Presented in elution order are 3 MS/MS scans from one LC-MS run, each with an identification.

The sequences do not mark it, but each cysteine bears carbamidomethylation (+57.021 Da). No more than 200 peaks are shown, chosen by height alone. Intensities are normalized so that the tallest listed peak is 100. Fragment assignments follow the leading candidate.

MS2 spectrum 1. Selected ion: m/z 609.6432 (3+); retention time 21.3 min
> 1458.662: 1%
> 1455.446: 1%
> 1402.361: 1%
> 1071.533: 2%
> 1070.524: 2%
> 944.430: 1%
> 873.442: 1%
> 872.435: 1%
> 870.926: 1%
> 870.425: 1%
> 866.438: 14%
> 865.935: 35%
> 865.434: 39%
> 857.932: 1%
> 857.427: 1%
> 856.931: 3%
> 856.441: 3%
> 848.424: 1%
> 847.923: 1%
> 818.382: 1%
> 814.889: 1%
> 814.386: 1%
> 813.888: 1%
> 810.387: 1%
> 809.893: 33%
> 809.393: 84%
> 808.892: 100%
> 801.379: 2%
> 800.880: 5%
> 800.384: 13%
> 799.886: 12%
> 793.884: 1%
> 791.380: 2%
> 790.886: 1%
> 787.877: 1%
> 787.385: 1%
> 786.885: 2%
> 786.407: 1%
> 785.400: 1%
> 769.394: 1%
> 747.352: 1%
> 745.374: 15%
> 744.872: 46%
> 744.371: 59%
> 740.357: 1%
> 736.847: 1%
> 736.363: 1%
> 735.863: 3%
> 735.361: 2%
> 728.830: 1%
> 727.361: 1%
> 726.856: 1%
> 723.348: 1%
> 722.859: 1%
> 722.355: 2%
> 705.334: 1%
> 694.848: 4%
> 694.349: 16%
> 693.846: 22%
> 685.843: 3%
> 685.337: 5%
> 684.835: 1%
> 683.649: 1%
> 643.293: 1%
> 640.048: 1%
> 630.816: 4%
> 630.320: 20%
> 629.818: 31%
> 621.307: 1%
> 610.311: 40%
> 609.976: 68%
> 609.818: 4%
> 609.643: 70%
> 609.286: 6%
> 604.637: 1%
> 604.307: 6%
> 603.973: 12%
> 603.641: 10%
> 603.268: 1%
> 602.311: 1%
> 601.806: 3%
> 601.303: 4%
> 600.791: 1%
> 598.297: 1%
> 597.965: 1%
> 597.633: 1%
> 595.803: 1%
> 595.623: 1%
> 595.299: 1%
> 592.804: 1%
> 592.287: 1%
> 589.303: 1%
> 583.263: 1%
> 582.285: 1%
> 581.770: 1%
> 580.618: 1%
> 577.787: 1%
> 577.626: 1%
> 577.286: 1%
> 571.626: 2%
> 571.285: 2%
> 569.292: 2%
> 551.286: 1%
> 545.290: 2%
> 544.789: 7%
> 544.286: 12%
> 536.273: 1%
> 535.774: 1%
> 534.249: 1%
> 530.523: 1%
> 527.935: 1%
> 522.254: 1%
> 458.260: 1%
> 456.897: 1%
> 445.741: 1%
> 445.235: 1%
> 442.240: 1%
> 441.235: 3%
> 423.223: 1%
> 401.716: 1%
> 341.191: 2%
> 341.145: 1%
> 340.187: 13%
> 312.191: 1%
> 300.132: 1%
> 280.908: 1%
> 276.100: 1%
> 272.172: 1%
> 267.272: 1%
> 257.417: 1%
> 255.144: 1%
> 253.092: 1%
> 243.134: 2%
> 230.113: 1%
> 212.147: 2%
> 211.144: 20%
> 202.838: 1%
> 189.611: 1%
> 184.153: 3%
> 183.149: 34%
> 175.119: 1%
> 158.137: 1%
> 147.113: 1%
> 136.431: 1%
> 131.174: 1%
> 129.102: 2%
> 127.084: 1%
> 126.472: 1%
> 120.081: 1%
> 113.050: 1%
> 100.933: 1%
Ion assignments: 175.119 = y1 +R; 272.172 = y2 +P; 401.716 = y6^2; 445.235 = y7^2 +S; 544.286 = y9^2 +PT; 601.303 = y10^2 +N; 629.818 = y11^2 +G; 693.846 = y12^2 +Q; 744.371 = y13^2 +T; 808.892 = y14^2 +E; 865.434 = y15^2 +L; 211.144 = b2 +PL; 340.187 = b3 +E; 441.235 = b4 +T; 569.292 = b5 +Q; 740.357 = b7 +GN; 255.144 = y2-NH3; 785.400 = y6-NH3; 872.435 = y7-NH3; 535.774 = y9-NH3^2; 621.307 = y11-NH3^2; 684.835 = y12-H2O^2; 685.337 = y12-NH3^2; 735.361 = y13-H2O^2; 735.863 = y13-NH3^2; 799.886 = y14-H2O^2; 800.384 = y14-NH3^2; 423.223 = b4-H2O; 551.286 = b5-H2O; 183.149 = a2; 312.191 = a3; 603.641 = precursor-H2O^3; 609.643 = precursor^3; 230.113 = int. TQ; 243.134 = int. LE; 300.132 = int. QGN; 341.191 = int. SPR; 442.240 = int. TSPR; 184.153 = a2+i; 212.147 = b2+i; 445.741 = y7^2+i; 536.273 = y9-NH3^2+i; 544.789 = y9^2+i; 545.290 = y9^2+2i; 601.806 = y10^2+i; 602.311 = y10^2+2i; 603.973 = precursor-H2O^3+i; 604.307 = precursor-H2O^3+2i; 604.637 = precursor-H2O^3+3i; 609.976 = precursor^3+i; 610.311 = precursor^3+2i; 630.320 = y11^2+i; 630.816 = y11^2+2i; 685.843 = y12-NH3^2+i; 694.349 = y12^2+i; 694.848 = y12^2+2i; 736.363 = y13-NH3^2+i; 744.872 = y13^2+i; 745.374 = y13^2+2i; 786.407 = y6-NH3+i; 800.880 = y14-NH3^2+i; 801.379 = y14-NH3^2+2i; 809.393 = y14^2+i; 809.893 = y14^2+2i; 865.935 = y15^2+i; 866.438 = y15^2+2i; 873.442 = y7-NH3+i
Candidate peptides: {"PLETQGNPTSPRYNPR": 0.99}
Mods: none | Calculated mass: 1825.9071 Da | Precursor mass error: +0.4 ppm | Explained intensity: 92% | Backbone bonds with an ion: 11 of 15 | Residues whose order the peaks leave open: P8-T9, P11-N14

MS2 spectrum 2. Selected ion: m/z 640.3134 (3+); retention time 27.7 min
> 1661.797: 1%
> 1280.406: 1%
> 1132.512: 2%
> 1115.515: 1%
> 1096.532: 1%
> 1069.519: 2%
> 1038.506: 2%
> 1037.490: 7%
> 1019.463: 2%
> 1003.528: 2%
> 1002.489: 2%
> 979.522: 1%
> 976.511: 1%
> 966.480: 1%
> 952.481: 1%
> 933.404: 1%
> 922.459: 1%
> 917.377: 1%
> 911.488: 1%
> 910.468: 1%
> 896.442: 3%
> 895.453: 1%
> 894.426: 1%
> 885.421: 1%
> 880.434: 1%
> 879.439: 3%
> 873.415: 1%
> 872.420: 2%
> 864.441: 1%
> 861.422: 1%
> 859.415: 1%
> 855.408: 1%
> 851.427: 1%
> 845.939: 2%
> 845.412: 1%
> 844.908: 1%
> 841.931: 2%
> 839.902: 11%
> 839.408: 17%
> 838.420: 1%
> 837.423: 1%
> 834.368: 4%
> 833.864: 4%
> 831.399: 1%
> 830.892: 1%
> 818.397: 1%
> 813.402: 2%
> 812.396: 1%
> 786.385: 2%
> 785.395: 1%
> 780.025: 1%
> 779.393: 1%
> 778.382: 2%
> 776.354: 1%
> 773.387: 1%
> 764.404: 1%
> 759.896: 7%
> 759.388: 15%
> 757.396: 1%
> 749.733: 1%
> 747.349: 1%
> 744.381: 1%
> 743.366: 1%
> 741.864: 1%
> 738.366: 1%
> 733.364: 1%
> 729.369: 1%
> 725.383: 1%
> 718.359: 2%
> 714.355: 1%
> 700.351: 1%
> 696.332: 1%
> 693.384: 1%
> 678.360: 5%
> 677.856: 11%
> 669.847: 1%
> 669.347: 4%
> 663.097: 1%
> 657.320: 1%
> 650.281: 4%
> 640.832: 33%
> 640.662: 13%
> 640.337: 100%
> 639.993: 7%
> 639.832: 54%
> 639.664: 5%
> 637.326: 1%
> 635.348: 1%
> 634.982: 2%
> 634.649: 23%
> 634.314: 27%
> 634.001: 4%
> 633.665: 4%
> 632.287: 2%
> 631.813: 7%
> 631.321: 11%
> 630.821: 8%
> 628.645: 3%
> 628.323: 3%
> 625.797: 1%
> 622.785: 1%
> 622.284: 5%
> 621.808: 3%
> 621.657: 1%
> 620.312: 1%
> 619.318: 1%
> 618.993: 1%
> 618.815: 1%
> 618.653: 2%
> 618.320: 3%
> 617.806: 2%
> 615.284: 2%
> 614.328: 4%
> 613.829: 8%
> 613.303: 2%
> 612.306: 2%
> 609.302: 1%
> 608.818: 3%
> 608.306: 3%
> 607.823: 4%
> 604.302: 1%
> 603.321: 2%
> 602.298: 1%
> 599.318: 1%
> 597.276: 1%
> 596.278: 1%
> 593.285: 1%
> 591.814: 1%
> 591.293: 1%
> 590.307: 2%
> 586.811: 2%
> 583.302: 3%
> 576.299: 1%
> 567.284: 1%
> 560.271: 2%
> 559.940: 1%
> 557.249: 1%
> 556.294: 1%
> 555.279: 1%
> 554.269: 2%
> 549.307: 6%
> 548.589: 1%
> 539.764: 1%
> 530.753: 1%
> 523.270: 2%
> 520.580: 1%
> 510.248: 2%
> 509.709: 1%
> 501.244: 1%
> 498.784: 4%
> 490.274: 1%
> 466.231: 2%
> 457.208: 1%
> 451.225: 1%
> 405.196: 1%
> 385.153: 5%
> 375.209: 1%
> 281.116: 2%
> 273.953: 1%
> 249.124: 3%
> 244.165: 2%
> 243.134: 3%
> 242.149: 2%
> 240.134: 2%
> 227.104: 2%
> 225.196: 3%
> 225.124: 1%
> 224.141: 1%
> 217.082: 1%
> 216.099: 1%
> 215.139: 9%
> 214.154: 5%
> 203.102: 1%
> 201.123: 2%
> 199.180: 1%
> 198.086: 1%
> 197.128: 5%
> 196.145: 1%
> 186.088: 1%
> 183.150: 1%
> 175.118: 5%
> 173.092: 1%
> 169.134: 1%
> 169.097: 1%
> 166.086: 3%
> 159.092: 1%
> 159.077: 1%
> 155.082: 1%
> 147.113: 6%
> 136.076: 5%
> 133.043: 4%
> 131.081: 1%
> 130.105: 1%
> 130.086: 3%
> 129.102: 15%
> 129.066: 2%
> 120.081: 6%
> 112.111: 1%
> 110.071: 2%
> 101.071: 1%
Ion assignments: 175.118 = y1 +R; 498.784 = y9^2; 549.307 = y10^2 +T; 613.829 = y11^2 +E; 677.856 = y12^2 +Q; 759.388 = y13^2 +Y; 839.408 = y14^2 +C; 559.940 = y14^3; 242.149 = b2 +QL; 979.522 = y9-NH3; 490.274 = y9-NH3^2; 669.347 = y12-NH3^2; 830.892 = y14-NH3^2; 224.141 = b2-H2O; 225.124 = b2-NH3; 385.153 = b3-NH3; 101.071 = a1; 214.154 = a2; 634.314 = precursor-H2O^3; 133.043 = imm. C(cam); 136.076 = imm. Y; 560.271 = y14^3+i; 614.328 = y11^2+i; 634.649 = precursor-H2O^3+i; 634.982 = precursor-H2O^3+2i; 669.847 = y12-NH3^2+i; 678.360 = y12^2+i; 759.896 = y13^2+i; 831.399 = y14-NH3^2+i; 839.902 = y14^2+i
Candidate peptides: {"QLCYQETPGPREALTR": 0.90}
Mods: only the fixed ones | Calculated mass: 1917.9367 Da | Precursor mass error: -9.5 ppm | Explained intensity: 25% | Backbone bonds with an ion: 7 of 15 | Residues whose order the peaks leave open: Q1-L2, P8-T15

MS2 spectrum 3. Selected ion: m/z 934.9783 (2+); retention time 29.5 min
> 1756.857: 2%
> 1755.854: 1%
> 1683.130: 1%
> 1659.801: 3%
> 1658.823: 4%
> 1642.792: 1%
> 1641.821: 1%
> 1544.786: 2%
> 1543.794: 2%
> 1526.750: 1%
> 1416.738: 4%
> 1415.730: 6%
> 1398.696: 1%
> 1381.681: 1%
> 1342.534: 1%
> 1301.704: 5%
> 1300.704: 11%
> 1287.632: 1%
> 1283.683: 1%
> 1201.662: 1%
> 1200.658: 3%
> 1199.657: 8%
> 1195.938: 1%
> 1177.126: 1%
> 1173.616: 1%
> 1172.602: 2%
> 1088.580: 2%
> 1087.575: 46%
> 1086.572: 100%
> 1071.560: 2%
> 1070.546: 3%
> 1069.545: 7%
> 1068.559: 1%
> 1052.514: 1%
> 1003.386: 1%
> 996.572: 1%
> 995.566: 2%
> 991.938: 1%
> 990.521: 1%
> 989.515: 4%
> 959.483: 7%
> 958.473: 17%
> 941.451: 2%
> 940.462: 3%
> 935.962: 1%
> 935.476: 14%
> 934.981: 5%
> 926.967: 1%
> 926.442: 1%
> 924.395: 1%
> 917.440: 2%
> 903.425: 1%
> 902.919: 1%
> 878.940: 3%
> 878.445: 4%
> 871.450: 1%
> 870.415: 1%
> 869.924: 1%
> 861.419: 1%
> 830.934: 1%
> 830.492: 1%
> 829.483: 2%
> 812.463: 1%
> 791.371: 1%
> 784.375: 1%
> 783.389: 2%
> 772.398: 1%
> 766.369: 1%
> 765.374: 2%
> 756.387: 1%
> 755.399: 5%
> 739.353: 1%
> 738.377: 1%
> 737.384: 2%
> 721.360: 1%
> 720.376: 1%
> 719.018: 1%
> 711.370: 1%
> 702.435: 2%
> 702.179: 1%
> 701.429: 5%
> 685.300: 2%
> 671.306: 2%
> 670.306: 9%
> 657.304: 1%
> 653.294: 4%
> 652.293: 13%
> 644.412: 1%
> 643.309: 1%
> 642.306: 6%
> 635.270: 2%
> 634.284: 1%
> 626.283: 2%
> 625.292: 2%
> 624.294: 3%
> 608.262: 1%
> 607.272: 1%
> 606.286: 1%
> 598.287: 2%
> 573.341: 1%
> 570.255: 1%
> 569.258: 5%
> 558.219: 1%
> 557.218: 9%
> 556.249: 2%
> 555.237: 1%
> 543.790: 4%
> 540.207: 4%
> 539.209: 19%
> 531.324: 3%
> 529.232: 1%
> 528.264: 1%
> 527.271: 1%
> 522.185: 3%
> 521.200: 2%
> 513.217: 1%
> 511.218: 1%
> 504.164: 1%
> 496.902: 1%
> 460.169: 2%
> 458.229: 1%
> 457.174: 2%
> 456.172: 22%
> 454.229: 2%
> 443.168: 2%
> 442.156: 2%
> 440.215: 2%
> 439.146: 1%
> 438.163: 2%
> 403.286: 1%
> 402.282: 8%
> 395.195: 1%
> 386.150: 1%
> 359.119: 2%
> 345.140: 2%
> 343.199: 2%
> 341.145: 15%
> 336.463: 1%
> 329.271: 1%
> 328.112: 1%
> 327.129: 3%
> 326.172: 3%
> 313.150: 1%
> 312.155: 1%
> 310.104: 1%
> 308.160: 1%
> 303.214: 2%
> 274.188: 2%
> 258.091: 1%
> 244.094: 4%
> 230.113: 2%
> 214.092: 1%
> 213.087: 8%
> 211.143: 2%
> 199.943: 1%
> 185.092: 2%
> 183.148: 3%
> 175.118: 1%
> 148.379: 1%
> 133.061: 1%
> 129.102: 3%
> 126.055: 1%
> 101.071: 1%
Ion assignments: 303.214 = y2 +RK; 402.282 = y3 +V; 531.324 = y4 +E; 644.412 = y5 +I; 701.429 = y6 +G; 829.483 = y7 +Q; 989.515 = y8 +C; 1086.572 = y9 +P; 543.790 = y9^2; 1199.657 = y10 +I; 1300.704 = y11 +T; 1415.730 = y12 +D; 1543.794 = y13 +Q; 772.398 = y13^2; 1658.823 = y14 +D; 1755.854 = y15 +P; 878.445 = y15^2; 211.143 = b2 +IP; 326.172 = b3 +D; 454.229 = b4 +Q; 569.258 = b5 +D; 670.306 = b6 +T; 783.389 = b7 +I; 129.102 = y1-H2O; 812.463 = y7-NH3; 1068.559 = y9-H2O; 1069.545 = y9-NH3; 1283.683 = y11-NH3; 1398.696 = y12-NH3; 1526.750 = y13-NH3; 869.924 = y15-NH3^2; 308.160 = b3-H2O; 652.293 = b6-H2O; 765.374 = b7-H2O; 183.148 = a2; 642.306 = a6; 934.981 = precursor^2; 185.092 = int. PD-CO; 213.087 = int. PD; 244.094 = int. DQ; 258.091 = int. PC; 327.129 = int. QDT-H2O; 341.145 = int. PDQ; 345.140 = int. QDT; 359.119 = int. DQD; 386.150 = int. PCQ; 443.168 = int. PCQG; 456.172 = int. PDQD; 460.169 = int. DQDT; 557.218 = int. PDQDT; 685.300 = int. PCQGIE; 101.071 = imm. Q; 214.092 = int. PD+i; 403.286 = y3+i; 457.174 = int. PDQD+i; 558.219 = int. PDQDT+i; 643.309 = a6+i; 653.294 = b6-H2O+i; 671.306 = b6+i; 702.435 = y6+i; 830.492 = y7+i; 878.940 = y15^2+i; 990.521 = y8+i; 1070.546 = y9-NH3+i; 1087.575 = y9+i; 1088.580 = y9+2i; 1200.658 = y10+i; 1201.662 = y10+2i; 1301.704 = y11+i; 1416.738 = y12+i; 1544.786 = y13+i; 1756.857 = y15+i
Candidate peptides: {"IPDQDTIPCQGIEVRK": 0.99}
Mods: only the fixed ones | Calculated mass: 1867.9462 Da | Precursor mass error: -2.2 ppm | Explained intensity: 70% | Backbone bonds with an ion: 14 of 15 | Residues whose order the peaks leave open: R15-K16

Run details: Sample details: run type: standard. Dissociation method: HCD. The peptides are synthetic standards.